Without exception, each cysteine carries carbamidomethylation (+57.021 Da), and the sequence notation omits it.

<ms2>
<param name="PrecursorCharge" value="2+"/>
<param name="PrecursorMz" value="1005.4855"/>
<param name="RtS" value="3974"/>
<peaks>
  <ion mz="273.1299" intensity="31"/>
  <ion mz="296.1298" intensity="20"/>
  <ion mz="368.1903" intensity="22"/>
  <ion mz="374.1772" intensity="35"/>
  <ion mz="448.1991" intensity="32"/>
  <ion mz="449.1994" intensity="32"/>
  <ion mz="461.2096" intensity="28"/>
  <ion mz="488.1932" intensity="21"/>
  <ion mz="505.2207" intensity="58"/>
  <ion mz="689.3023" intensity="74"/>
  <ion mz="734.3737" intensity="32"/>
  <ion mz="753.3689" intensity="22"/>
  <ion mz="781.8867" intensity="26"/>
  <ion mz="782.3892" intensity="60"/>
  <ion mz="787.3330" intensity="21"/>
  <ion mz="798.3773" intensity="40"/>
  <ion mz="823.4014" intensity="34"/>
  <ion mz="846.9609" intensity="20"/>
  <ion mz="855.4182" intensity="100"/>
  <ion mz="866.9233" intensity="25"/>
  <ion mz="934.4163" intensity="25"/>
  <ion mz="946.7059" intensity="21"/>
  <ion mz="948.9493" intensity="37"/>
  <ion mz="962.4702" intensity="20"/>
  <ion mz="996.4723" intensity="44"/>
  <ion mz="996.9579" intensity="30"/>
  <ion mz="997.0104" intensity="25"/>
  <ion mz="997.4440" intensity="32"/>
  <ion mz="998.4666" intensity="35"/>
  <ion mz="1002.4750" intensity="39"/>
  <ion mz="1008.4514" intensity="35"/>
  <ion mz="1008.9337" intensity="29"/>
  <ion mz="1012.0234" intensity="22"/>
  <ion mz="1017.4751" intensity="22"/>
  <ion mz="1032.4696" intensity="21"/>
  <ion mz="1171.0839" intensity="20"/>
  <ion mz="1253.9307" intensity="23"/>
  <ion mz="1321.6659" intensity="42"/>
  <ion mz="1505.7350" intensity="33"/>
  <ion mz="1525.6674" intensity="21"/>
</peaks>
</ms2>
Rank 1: NWFGPSPYVEVTVDGQSK, probability 90%
Modified residues: none | Chemical formula: C92H132N22O29 | Calculated monoisotopic mass: 2008.9531 Da | Explained intensity: 43% | Backbone bonds with an ion: 6 of 17 | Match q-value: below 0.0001 | Species: Homo sapiens | Observed mass: 2008.956 Da
Explained peaks:
mz,ion
273.1299,a(2)
448.1991,b(3)
488.1932,b(4)-NH3
505.2207,b(4)
689.3023,b(6)
734.3737,y(7)
753.3689,y(14) 2+
781.8867,y(15) 2+
855.4182,y(16) 2+
962.4702,y(9)
996.4723,precursor-H2O 2+
996.9579,precursor-NH3 2+
1321.6659,y(12)
1505.7350,y(14)

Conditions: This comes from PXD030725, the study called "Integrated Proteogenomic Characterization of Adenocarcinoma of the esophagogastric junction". The origin of the sample is Homo sapiens. The sample was digested using trypsin. The experiment used autoflex as its mass spectrometer.